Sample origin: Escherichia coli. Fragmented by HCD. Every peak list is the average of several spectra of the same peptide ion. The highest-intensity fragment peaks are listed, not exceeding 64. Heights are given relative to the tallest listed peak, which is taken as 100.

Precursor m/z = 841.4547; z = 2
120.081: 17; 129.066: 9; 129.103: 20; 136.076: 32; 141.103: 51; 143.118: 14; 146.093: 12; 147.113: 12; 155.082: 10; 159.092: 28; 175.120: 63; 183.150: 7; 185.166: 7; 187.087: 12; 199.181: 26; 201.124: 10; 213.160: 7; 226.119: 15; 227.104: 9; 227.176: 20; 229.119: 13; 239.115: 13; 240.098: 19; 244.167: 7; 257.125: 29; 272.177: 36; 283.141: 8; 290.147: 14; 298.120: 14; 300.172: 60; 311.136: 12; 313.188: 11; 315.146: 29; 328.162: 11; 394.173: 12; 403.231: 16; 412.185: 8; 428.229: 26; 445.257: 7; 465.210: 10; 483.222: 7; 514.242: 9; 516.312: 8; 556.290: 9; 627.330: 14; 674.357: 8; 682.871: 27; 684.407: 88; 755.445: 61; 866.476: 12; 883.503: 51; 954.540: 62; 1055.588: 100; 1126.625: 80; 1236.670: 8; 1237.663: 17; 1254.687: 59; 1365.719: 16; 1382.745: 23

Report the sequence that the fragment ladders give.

The neutral mass of the precursor (m/z 841.4547, 2+) is 1680.895 Da.

With water plus a proton (19.018) as the starting point, the y ladder from the C-terminus reads:
y1 175.120: +156.102 = R
y2 290.147: +115.027 = D
y3 403.231: +113.084 = L/I
y4 516.312: +113.081 = L/I
y6 684.407: +168.095 = a gap consistent with A + P
y7 755.445: +71.038 = A
y8 883.503: +128.058 = Q
y9 954.540: +71.037 = A
y10 1055.588: +101.048 = T
y11 1126.625: +71.037 = A
y12 1254.687: +128.062 = Q
y13 1382.745: +128.058 = Q
Last y ion to MH+: 299.16 = a gap consistent with L/I + W

Starting from a proton (1.007), the b series reads from the N-terminus:
b2 300.172: +299.165 = a gap consistent with L/I + W
b3 428.229: +128.057 = Q
b4 556.290: +128.061 = Q
b5 627.330: +71.040 = A

Result: <gap 299.165>QQATAQA<gap 168.095>LLDR, incomplete where a mass is shown. L stands for leucine or isoleucine, which have the same mass.

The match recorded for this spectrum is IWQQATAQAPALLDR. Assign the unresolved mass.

299.165 = IW (calculated 299.163)
168.095 = PA (calculated 168.090)
Its calculated mass is 1680.895 Da, and the precursor gives 1680.895.

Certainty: confident
Interpreted peaks:
175.120  y1
290.147  y2
403.231  y3
516.312  y4
684.407  y6
755.445  y7
883.503  y8
954.540  y9
1055.588  y10
1126.625  y11
1254.687  y12
1382.745  y13
300.172  b2
428.229  b3
556.290  b4
627.330  b5
866.476  y8-17
1236.670  y12-18
1237.663  y12-17
1365.719  y13-17
682.871  y13-18^2+
272.177  a2
199.181  int(LL-28)
201.124  int(LD-28)
227.176  int(LL)
229.119  int(LD)
257.125  int(QQ)
315.146  int(WQ)
328.162  int(QQA)
514.242  int(WQQA)
159.092  immonium W